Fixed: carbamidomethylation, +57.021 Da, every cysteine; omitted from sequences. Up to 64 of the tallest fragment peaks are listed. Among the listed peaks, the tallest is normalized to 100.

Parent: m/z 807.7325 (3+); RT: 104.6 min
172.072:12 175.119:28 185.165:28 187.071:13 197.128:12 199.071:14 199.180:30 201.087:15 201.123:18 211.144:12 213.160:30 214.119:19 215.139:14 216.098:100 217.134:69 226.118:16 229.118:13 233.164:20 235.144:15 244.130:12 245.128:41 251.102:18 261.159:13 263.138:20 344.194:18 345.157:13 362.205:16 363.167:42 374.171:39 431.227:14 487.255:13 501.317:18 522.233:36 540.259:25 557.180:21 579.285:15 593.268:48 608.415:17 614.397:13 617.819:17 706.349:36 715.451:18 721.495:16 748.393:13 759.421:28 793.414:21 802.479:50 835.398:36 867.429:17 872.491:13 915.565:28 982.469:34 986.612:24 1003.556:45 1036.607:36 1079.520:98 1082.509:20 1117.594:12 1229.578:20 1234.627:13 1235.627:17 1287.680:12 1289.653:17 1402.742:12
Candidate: TNFIEADKYFLPFELACQSK - 0.99
Molecular formula: C112H165N25O33S
Calculated mass: 2420.1722 Da
Matched intensity: 38%
Taxon: Homo sapiens
Measured neutral mass: 2420.176 Da
Stretches of unproven order: T1-N2, I4-Y9, Q18-K20
Fragment ions: b2-NH3 = 199.071, b2 = 216.098, y3-H2O = 344.194, b3-H2O = 345.157, y3 = 362.205, b3 = 363.167, internal-PFE = 374.171, internal-LPFE = 487.255, y4 = 522.233, y9++ = 540.259, y5 = 593.268, y6 = 706.349, y7 = 835.398, y8 = 982.469, y9 = 1079.520, b9 = 1082.509, b10 = 1229.578

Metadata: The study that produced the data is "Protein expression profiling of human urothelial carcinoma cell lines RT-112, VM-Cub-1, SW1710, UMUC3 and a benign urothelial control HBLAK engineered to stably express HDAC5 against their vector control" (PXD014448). Organism(s): Homo sapiens. The sample: strain: RT-112; material: cultured cells; genotype: empty vector control; health: urothelial carcinoma; medium: DMEM GlutaMAX with 10% fetal calf serum. Digestion: trypsin. The instrument was Q Exactive, and the fragmentation method was HCD.